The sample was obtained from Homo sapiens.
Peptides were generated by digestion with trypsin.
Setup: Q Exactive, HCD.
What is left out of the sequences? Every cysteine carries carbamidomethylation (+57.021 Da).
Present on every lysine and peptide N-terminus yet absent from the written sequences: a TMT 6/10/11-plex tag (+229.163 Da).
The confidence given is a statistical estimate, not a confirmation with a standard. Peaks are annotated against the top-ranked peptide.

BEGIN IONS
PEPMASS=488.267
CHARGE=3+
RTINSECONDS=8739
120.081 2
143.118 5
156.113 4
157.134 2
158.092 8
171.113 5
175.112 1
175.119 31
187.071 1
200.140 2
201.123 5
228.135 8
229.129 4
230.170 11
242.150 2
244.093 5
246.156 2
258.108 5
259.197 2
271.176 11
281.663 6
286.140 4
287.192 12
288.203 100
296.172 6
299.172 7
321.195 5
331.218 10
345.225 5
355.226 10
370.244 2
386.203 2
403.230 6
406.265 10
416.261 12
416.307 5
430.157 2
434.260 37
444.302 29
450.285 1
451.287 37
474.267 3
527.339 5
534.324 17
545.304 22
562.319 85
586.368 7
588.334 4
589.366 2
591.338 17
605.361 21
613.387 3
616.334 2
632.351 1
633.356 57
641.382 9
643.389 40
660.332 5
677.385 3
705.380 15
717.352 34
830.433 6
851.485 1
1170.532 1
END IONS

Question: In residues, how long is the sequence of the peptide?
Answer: It has 12 residues.

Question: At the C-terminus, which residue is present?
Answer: Arginine (R)

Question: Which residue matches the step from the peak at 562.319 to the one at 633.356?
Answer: For a gap of 71.037, the match is alanine (A), with residue mass 71.037.

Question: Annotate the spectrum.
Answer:
y1 +R 175.12
y2 +I 288.20
y3 +D 403.23
y4 +A 474.27
y5 +A 545.30
y6 +D 660.33
y7 +G 717.35
y8 +L 830.43
b1 +G 287.19
b2 +F 434.26
b3 +Q 562.32
b4 +A 633.36
y1-NH3 158.09
y2-NH3 271.18
y3-NH3 386.20
b4-NH3 616.33
a1 259.20
a2 406.27
a3 534.32
a4 605.36
internal LG-CO 143.12
internal LG 171.11
internal DA 187.07
internal ALG 242.15
internal GDA 244.09
internal DAA 258.11
internal LGD 286.14
F immonium 120.08
whole tag 230.17

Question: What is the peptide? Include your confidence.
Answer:
* GFQALGDAADIR (prob. 0.99)
Another precursor seems to contribute: TLM(ox)NLGGLAVAR (3+), giving y2 246.16, y3 345.23, y4 416.26, b2 444.30, y6 586.37, b3 591.34, y7 643.39, b4 705.38